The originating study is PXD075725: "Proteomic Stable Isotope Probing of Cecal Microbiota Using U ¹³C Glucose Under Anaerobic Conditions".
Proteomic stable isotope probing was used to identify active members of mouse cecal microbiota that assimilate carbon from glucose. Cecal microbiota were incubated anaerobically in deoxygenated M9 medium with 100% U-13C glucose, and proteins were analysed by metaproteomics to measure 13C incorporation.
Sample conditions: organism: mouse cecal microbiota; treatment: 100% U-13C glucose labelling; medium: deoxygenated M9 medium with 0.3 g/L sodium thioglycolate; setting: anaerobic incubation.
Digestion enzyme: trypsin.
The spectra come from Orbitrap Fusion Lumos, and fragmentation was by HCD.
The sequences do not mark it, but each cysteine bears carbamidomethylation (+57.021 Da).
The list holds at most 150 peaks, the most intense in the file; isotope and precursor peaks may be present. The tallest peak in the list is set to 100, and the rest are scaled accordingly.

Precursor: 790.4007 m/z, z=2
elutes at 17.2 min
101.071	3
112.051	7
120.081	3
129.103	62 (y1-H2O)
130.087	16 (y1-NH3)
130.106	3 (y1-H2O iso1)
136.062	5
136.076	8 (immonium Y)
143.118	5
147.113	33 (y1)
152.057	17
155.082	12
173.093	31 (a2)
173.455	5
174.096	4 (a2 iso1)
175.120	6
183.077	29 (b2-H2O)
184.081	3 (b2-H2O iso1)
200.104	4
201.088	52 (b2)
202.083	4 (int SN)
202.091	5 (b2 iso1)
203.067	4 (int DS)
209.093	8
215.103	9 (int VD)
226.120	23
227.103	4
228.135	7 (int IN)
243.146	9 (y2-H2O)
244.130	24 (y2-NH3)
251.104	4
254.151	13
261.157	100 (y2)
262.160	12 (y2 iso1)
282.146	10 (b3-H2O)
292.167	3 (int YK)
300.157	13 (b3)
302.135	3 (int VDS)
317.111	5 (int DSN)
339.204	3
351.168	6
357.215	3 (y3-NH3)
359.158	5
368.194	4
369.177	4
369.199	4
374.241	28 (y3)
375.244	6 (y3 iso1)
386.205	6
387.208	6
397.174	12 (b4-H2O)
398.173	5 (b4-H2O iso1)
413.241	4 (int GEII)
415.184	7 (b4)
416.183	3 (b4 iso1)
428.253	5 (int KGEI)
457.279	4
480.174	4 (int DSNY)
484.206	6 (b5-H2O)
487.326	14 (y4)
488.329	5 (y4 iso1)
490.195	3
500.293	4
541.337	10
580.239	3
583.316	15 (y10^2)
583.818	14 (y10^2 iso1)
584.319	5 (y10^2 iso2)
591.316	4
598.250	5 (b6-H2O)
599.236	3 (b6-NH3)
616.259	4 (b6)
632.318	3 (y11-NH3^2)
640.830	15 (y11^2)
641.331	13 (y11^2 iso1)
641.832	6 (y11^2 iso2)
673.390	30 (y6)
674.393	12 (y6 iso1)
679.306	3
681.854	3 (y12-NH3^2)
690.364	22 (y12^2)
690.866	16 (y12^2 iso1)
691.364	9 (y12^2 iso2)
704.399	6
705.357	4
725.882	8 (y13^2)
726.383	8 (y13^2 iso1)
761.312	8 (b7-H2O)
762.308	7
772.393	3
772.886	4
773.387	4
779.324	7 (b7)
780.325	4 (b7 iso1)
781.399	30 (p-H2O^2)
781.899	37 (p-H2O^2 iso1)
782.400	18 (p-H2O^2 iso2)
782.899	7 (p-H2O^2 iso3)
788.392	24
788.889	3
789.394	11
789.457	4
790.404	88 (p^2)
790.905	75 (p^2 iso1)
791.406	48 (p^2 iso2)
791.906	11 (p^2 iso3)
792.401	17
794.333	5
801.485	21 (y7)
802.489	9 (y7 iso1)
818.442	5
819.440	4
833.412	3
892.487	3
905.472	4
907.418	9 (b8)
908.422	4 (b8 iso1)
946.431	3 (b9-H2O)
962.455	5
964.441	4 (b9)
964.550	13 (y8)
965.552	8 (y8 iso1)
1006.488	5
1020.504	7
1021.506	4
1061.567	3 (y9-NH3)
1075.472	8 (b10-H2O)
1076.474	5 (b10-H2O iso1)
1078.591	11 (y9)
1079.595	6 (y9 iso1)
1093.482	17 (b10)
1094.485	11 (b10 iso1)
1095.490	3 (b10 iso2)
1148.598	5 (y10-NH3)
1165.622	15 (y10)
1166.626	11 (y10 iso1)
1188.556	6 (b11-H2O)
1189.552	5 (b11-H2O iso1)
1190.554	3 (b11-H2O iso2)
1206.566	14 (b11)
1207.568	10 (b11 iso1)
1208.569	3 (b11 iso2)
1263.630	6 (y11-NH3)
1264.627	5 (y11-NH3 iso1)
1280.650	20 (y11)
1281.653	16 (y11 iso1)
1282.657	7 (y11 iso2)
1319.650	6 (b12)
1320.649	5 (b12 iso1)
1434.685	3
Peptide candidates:
  EAVDSNYKGEIINK, probability 0.99
Mods: none; Precursor error: -1.3 ppm; Explained intensity: 81%; Cleavages seen: 13 of 13; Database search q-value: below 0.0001; Residues the ladder does not order: none